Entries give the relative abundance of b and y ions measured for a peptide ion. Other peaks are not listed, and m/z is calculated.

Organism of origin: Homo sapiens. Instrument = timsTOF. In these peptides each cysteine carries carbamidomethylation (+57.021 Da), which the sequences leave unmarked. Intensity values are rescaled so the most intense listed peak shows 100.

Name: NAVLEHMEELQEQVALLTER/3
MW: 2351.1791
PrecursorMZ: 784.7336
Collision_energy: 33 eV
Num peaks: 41
285.156 16 b3
304.162 24 y2
398.240 11 b4
401.245 14 y7(2+)
405.209 54 y3
462.716 13 b8(2+)
465.274 13 y8(2+)
518.293 65 y4
527.237 18 b9(2+)
529.796 17 y9(2+)
583.779 24 b10(2+)
593.825 17 y10(2+)
631.377 49 y5
647.808 34 b11(2+)
650.367 14 y11(2+)
664.341 7 b6
702.414 100 y6
712.330 42 b12(2+)
714.888 10 y12(2+)
776.359 27 b13(2+)
779.410 23 y13(2+)
795.382 14 b7
801.483 21 y7
825.893 23 b14(2+)
844.930 12 y14(2+)
861.412 21 b15(2+)
913.459 12 y15(2+)
917.954 12 b16(2+)
924.424 6 b8
929.541 16 y8
974.496 19 b17(2+)
977.981 11 y16(2+)
1025.020 7 b18(2+)
1034.523 10 y17(2+)
1053.467 25 b9
1058.584 22 y9
1084.057 20 y18(2+)
1166.551 26 b10
1186.643 8 y10
1294.610 11 b11
1423.652 8 b12

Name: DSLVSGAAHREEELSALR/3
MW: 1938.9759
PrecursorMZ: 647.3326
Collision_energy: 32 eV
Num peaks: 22
316.150 22 b3
344.703 5 y6(2+)
415.219 8 b4
446.272 15 y4
497.757 23 b10(2+)
502.251 6 b5
551.796 18 y9(2+)
559.272 9 b6
620.326 12 y10(2+)
655.844 26 y11(2+)
688.399 10 y6
691.321 9 b13(2+)
691.363 17 y12(2+)
701.346 9 b8
719.873 37 y13(2+)
763.390 69 y14(2+)
791.379 7 b15(2+)
812.924 100 y15(2+)
817.441 9 y7
869.466 9 y16(2+)
912.982 12 y17(2+)
946.484 8 y8

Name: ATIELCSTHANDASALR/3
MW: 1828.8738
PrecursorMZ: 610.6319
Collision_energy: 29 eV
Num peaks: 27
286.176 20 b3
288.203 17 y2
415.219 33 b4
446.272 22 y4
477.741 25 y9(2+)
517.309 32 y5
528.265 37 y10(2+)
528.303 16 b5
571.781 53 y11(2+)
599.780 35 b11(2+)
632.336 18 y6
651.796 90 y12(2+)
657.293 21 b12(2+)
688.333 11 b6
692.812 28 b13(2+)
708.338 91 y13(2+)
746.379 17 y7
772.860 91 y14(2+)
775.365 17 b7
817.416 35 y8
829.402 100 y15(2+)
876.413 17 b8
879.926 49 y16(2+)
954.475 51 y9
1055.523 10 y10
1084.509 16 b10
1142.555 12 y11

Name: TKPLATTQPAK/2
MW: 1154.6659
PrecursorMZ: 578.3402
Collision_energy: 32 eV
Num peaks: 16
218.150 4 y2
230.150 4 b2
315.203 9 y3
327.203 2 b3
440.287 3 b4
443.261 4 y4
511.324 2 b5
544.309 4 y5
612.372 1 b6
645.357 11 y6
713.419 4 b7
716.394 37 y7
829.478 25 y8
841.478 4 b8
926.531 100 y9
1009.568 3 b10

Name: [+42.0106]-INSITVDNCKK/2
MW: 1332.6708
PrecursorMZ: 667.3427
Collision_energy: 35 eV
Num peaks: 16
270.145 80 b2
275.208 49 y2
357.177 53 b3
435.238 28 y3
470.261 9 b4
549.281 28 y4
571.309 36 b5
664.308 32 y5
670.377 42 b6
763.377 38 y6
785.404 16 b7
864.424 100 y7
977.508 12 y8
1059.478 35 b9
1064.541 27 y9
1178.583 29 y10

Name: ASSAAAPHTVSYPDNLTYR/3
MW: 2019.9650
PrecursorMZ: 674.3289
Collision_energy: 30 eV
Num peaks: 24
439.230 30 y3
439.722 88 y7(2+)
459.220 37 b6
521.254 18 y8(2+)
552.314 29 y4
666.357 47 y5
733.357 40 y12(2+)
781.384 57 y6
781.884 49 y13(2+)
794.379 36 b9
817.402 64 y14(2+)
852.921 37 y15(2+)
878.437 64 y7
888.439 61 y16(2+)
931.955 63 y17(2+)
975.471 55 y18(2+)
980.480 22 b11
1041.500 100 y8
1128.532 30 y9
1143.543 25 b12
1227.600 39 y10
1328.648 20 y11
1469.666 16 b15
1562.760 18 y13

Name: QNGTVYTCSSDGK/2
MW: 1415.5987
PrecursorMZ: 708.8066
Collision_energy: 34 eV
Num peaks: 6
406.193 100 y4
653.256 32 y6
754.304 35 y7
917.367 39 y8
1016.435 35 y9
1117.483 22 y10

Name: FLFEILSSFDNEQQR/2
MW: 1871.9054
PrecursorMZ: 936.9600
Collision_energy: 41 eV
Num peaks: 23
261.160 16 b2
303.178 33 y2
408.228 31 b3
431.236 40 y3
537.271 74 b4
560.279 27 y4
650.355 100 b5
674.322 80 y5
763.439 98 b6
789.349 41 y6
850.471 30 b7
936.417 48 y7
937.503 31 b8
1023.449 58 y8
1084.571 30 b9
1110.481 39 y9
1199.598 13 b10
1223.565 50 y10
1313.641 23 b11
1336.649 17 y11
1442.684 34 b12
1465.692 28 y12
1612.760 49 y13

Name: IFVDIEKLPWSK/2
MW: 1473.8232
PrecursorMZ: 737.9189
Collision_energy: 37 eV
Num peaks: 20
234.145 50 y2
261.160 50 b2
360.228 38 b3
420.224 23 y3
475.255 62 b4
517.277 100 y4
588.339 48 b5
630.361 25 y5
717.382 31 b6
758.456 52 y6
845.477 33 b7
887.499 36 y7
958.561 17 b8
1000.583 15 y8
1055.614 27 b9
1115.609 33 y9
1214.678 45 y10
1241.693 22 b10
1328.725 17 b11
1361.746 13 y11

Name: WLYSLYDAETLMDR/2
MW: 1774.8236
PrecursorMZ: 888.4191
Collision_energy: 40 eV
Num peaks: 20
290.146 23 y2
300.171 100 b2
421.186 69 y3
463.234 22 b3
534.270 28 y4
550.266 62 b4
635.318 20 y5
663.350 54 b5
764.361 19 y6
826.413 15 b6
835.398 23 y7
941.440 15 b7
950.425 30 y8
1012.477 19 b8
1113.488 81 y9
1141.520 23 b9
1226.572 77 y10
1313.604 18 y11
1476.667 15 y12
1589.752 19 y13

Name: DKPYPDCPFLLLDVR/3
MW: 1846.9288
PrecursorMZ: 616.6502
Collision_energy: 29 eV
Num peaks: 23
274.187 86 y2
308.195 75 y5(2+)
364.737 70 y6(2+)
389.214 94 y3
438.681 58 b7(2+)
486.797 93 y8(2+)
487.208 65 b8(2+)
502.298 48 y4
504.245 73 b4
560.742 55 b9(2+)
566.813 35 y9(2+)
615.382 43 y5
617.284 58 b10(2+)
672.853 47 y11(2+)
716.325 38 b6
728.466 47 y6
802.911 100 y13(2+)
875.535 48 y7
876.356 35 b7
972.588 66 y8
1120.477 59 b9
1132.618 29 y9
1346.645 24 b11

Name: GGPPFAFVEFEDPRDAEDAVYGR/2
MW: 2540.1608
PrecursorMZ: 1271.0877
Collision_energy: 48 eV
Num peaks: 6
565.309 47 y5
674.330 100 b7
680.336 17 y6
880.416 36 y8
1248.597 38 y11
1293.579 26 b12

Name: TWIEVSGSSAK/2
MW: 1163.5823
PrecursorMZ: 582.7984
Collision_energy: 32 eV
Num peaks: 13
288.134 15 b2
305.182 4 y3
392.214 7 y4
401.218 13 b3
449.235 10 y5
530.261 7 b4
536.267 50 y6
629.329 3 b5
635.336 24 y7
716.361 5 b6
764.378 100 y8
877.463 85 y9
1063.542 5 y10